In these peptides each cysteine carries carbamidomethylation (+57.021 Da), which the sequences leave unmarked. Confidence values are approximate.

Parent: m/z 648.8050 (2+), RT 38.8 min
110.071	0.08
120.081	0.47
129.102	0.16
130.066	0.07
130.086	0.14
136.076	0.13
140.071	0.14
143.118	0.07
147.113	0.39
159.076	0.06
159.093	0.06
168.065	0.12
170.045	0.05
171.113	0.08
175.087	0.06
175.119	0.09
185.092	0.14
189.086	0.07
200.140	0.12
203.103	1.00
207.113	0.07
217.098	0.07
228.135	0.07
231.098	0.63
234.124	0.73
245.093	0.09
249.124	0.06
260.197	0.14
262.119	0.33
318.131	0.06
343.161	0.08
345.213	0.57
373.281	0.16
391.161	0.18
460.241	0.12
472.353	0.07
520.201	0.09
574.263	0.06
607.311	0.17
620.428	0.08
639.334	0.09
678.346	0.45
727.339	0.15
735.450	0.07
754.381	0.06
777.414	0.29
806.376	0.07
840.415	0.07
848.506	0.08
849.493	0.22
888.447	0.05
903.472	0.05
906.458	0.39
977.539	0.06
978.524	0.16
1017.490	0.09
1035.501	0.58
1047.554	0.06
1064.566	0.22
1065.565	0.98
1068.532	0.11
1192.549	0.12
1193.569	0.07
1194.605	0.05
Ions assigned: 120.081 is imm. F | 129.102 is y1-H2O | 130.086 is y1-NH3 | 143.118 is internal VA-CO | 147.113 is y1 | 171.113 is internal VA | 234.124 is a2 | 245.093 is b2-NH3 | 262.119 is b2 | 345.213 is y3 | 391.161 is b3 | 460.241 is y4 | 520.201 is b4 | 607.311 is y5 | 678.346 is y6 | 777.414 is y7 | 888.447 is y8-H2O | 906.458 is y8 | 1017.490 is y9-H2O | 1035.501 is y9
ID: NFEEVAFDPTK
Confidence: 0.90
Also possible: none
Chemical formula: C59H85N13O20 | Precursor mass error: -6.1 ppm | Backbone bonds with an ion: 8 of 10 | Residues the ladder does not order: N1-F2, P9-T10

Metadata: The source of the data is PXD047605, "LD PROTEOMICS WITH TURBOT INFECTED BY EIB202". The material is from Scophthalmus maximus. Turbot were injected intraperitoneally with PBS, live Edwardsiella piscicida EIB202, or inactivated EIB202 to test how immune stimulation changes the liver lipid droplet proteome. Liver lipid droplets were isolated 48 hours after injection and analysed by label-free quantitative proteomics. Recorded for this sample: material: liver lipid droplets; time: 48 hours post-injection; treatment: PBS injection (control). The digestion used trypsin. Spectra were acquired by HCD fragmentation; the instrument was Q Exactive HF.